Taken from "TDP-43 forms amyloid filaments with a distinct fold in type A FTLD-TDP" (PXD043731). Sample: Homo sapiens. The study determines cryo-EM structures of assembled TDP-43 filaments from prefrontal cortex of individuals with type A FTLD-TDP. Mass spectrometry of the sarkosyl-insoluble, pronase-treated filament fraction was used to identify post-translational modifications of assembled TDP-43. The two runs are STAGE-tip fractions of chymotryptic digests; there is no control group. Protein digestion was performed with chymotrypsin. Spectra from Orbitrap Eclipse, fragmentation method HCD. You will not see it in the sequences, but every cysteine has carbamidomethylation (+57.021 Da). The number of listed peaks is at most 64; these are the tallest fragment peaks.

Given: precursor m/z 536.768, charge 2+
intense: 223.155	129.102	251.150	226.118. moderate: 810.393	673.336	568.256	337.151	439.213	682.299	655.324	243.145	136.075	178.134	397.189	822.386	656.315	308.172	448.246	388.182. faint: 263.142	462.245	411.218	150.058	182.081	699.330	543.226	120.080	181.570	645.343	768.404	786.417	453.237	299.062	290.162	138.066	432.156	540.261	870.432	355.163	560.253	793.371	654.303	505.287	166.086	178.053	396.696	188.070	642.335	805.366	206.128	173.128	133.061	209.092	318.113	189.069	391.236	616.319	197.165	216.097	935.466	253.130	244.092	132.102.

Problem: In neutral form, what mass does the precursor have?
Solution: M = (m/z − 1.00728) × 2 = 1071.521 Da.

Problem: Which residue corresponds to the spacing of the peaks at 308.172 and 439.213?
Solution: Observed difference: 131.041. Matching residue: methionine (M). Residue mass: 131.040.

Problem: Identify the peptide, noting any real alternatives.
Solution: HIGMENKIM, probability 99%

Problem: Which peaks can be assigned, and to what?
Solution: {"y1": 150.06, "y2": 263.14, "y3": 391.24, "y7": 822.39, "y8": 935.47, "b2": 251.15, "b3": 308.17, "b4": 439.21, "b5": 568.26, "b6": 682.30, "b7": 810.39, "b8++": 462.25, "y7-NH3": 805.37, "b3-H2O": 290.16, "b7-NH3": 793.37, "b7-H2O++": 396.70, "b7-NH3++": 397.19, "b8-H2O++": 453.24, "a2": 223.16, "a4": 411.22, "a5": 540.26, "a6": 654.30, "internal GM": 189.07, "internal EN-CO": 216.10, "internal NK": 243.15, "internal EN": 244.09, "internal GME": 318.11, "internal GMEN": 432.16}

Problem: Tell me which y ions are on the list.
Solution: y1, y2, y3, y7 and y8.

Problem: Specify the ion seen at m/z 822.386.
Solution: At m/z 822.386: y7, corresponding to the last 7 residues (GMENKIM), charge 1+.